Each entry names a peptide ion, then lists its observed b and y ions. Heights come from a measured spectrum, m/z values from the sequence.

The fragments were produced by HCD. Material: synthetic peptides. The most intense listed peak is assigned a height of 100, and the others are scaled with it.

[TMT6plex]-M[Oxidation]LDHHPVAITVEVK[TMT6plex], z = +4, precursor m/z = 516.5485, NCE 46
238.176 <2> [y2++]
371.691 <3> [b4++]
376.276 <100> [y1]
377.206 <4> [b1]
440.221 <34> [b5++]
475.344 <52> [y2]
488.747 <11> [b6++]
490.290 <2> [b2]
538.281 <16> [b7++]
573.800 <12> [b8++]
604.387 <31> [y3]
605.317 <23> [b3]
630.342 <2> [b9++]
703.455 <4> [y4]
742.376 <48> [b4]
787.449 <11> [y12++]
879.434 <10> [b5]

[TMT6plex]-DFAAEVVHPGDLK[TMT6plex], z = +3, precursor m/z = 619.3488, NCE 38
345.197 <13> [b1]
376.276 <38> [y1]
379.734 <32> [y5++]
448.264 <8> [y6++]
489.360 <59> [y2]
492.266 <10> [b2]
549.793 <3> [b8++]
563.303 <20> [b3]
604.387 <13> [y3]
634.340 <25> [b4]
661.408 <35> [y4]
684.343 <2> [b11++]
758.461 <100> [y5]
763.382 <90> [b5]
862.451 <62> [b6]
895.520 <3> [y6]
961.519 <32> [b7]
1098.578 <1> [b8]

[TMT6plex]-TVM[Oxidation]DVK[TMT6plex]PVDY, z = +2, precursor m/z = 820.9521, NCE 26
331.218 <6> [b1]
430.286 <7> [b2]
493.229 <7> [y4]
574.841 <30> [b6++]
577.322 <2> [b3]
672.902 <20> [b8++]
692.349 <22> [b4]
730.415 <100> [b9++]
791.417 <5> [b5]
850.487 <9> [y5]
949.556 <30> [y6]
1064.583 <5> [y7]
1148.675 <6> [b6]
1211.618 <4> [y8]
1310.686 <4> [y9]

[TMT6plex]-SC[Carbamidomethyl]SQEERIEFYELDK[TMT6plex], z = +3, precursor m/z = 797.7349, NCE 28
317.202 <11> [b1]
376.276 <100> [y1]
477.233 <11> [b2]
491.303 <27> [y2]
553.759 <26> [b7++]
564.265 <9> [b3]
604.387 <33> [y3]
610.301 <3> [b8++]
674.822 <31> [b9++]
692.323 <23> [b4]
721.398 <25> [y9++]
733.429 <27> [y4]
748.356 <11> [b10++]
785.919 <51> [y10++]
821.366 <48> [b5]
829.888 <10> [b11++]
850.441 <3> [y11++]
894.409 <33> [b12++]
896.493 <24> [y5]
914.470 <3> [y12++]
950.409 <20> [b6]
950.951 <9> [b13++]
957.986 <7> [y13++]
1008.465 <83> [b14++]
1038.001 <11> [y14++]
1043.561 <26> [y6]
1106.510 <2> [b7]
1172.604 <14> [y7]
1285.688 <11> [y8]
1348.636 <3> [b9]
1787.811 <5> [b12]

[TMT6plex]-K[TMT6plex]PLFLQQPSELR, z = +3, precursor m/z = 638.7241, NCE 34
175.119 <30> [y1]
288.203 <79> [y2]
294.218 <57> [b1++]
301.169 <8> [y5++]
342.744 <4> [b2++]
399.286 <37> [b3++]
417.246 <3> [y3]
472.820 <75> [b4++]
504.278 <6> [y4]
529.362 <59> [b5++]
587.428 <39> [b1]
593.392 <90> [b6++]
601.330 <86> [y5]
657.421 <100> [b7++]
664.372 <6> [y11++]
729.389 <26> [y6]
749.463 <7> [b9++]
797.565 <4> [b3]
813.985 <33> [b10++]
857.448 <28> [y7]
870.527 <8> [b11++]
944.633 <6> [b4]
970.532 <13> [y8]
1057.717 <6> [b5]
1117.600 <9> [y9]
1185.776 <3> [b6]
1313.835 <3> [b7]
1327.737 <18> [y11]

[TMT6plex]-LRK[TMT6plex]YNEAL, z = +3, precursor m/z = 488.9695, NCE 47
132.102 <100> [y1]
203.139 <24> [y2]
250.181 <22> [b2++]
343.254 <63> [b1]
499.355 <55> [b2]
510.342 <18> [b4++]
561.827 <14> [y7++]
567.363 <20> [b5++]
631.885 <8> [b6++]

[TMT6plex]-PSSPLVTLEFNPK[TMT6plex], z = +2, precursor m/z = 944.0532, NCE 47
327.223 <4> [b1]
376.276 <44> [y1]
414.255 <60> [b2]
473.328 <100> [y2]
501.287 <64> [b3]
587.371 <8> [y3]
598.340 <7> [b4]
711.424 <48> [b5]
734.440 <4> [y4]
810.492 <22> [b6]
863.482 <3> [y5]
911.540 <14> [b7]
976.567 <1> [y6]
1024.624 <3> [b8]
1153.667 <3> [b9]

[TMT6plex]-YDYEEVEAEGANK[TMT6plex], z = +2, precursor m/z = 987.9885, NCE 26
376.276 <29> [y1]
393.234 <36> [b1]
490.319 <29> [y2]
508.260 <100> [b2]
618.377 <64> [y4]
671.324 <14> [b3]
747.420 <29> [y5]
800.366 <36> [b4]
818.457 <57> [y6]
929.409 <50> [b5]
947.500 <50> [y7]
1028.477 <43> [b6]
1046.568 <36> [y8]
1157.520 <50> [b7]
1175.611 <36> [y9]
1228.557 <29> [b8]
1304.653 <21> [y10]
1357.600 <50> [b9]
1467.716 <64> [y11]
1485.658 <14> [b11]
1582.743 <21> [y12]
1599.701 <14> [b12]

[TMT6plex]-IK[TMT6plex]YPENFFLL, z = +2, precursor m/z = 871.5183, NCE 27
245.186 <3> [y2]
343.254 <3> [b1]
545.339 <6> [b5++]
602.361 <9> [b6++]
675.895 <36> [b7++]
700.512 <3> [b2]
749.429 <90> [b8++]
805.971 <100> [b9++]
879.461 <3> [y7]
1042.524 <1> [y8]
1089.671 <1> [b5]
1203.714 <1> [b6]
1350.782 <2> [b7]
1399.782 <1> [y9]
1497.851 <1> [b8]

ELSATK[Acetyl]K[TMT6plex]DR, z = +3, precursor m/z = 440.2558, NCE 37
175.119 <38> [y1]
243.134 <3> [b2]
290.146 <4> [y2]
324.206 <14> [y3++]
409.258 <26> [y4++]
459.782 <59> [y5++]
495.301 <32> [y6++]
538.817 <100> [y7++]
595.359 <7> [y8++]

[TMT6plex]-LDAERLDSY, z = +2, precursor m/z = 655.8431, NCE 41
182.081 <29> [y1]
343.254 <25> [b1]
407.735 <37> [b5++]
458.281 <100> [b2]
464.277 <6> [b6++]
521.790 <62> [b7++]
529.318 <62> [b3]
565.306 <11> [b8++]
653.325 <21> [y5]
658.361 <57> [b4]
782.368 <3> [y6]
814.462 <5> [b5]
853.405 <83> [y7]
968.432 <22> [y8]

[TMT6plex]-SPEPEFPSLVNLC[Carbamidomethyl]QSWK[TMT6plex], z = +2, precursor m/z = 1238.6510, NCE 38
317.202 <100> [b1]
376.276 <67> [y1]
414.255 <4> [b2]
543.298 <89> [b3]
562.355 <42> [y2]
640.350 <5> [b4]
649.387 <41> [y3]
769.393 <50> [b5]
777.446 <20> [y4]
780.924 <3> [y11++]
854.458 <1> [y12++]
916.461 <33> [b6]
937.476 <29> [y5]
967.506 <3> [y14++]
1013.514 <2> [b7]
1050.560 <12> [y6]
1080.553 <1> [y16++]
1100.546 <7> [b8]
1164.603 <25> [y7]
1213.630 <6> [b9]
1263.672 <9> [y8]
1312.699 <5> [b10]
1376.756 <3> [y9]
1426.742 <4> [b11]
1463.788 <3> [y10]
1539.826 <1> [b12]
1560.841 <17> [y11]
1707.909 <2> [y12]
1934.004 <1> [y14]

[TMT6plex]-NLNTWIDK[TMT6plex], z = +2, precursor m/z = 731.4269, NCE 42
344.213 <100> [b1]
376.276 <92> [y1]
457.297 <34> [b2]
491.303 <27> [y2]
571.340 <43> [b3]
604.387 <22> [y3]
672.388 <30> [b4]
790.466 <13> [y4]
858.467 <11> [b5]
891.514 <7> [y5]
971.551 <4> [b6]
1005.557 <5> [y6]
1086.578 <6> [b7]
1118.641 <1> [y7]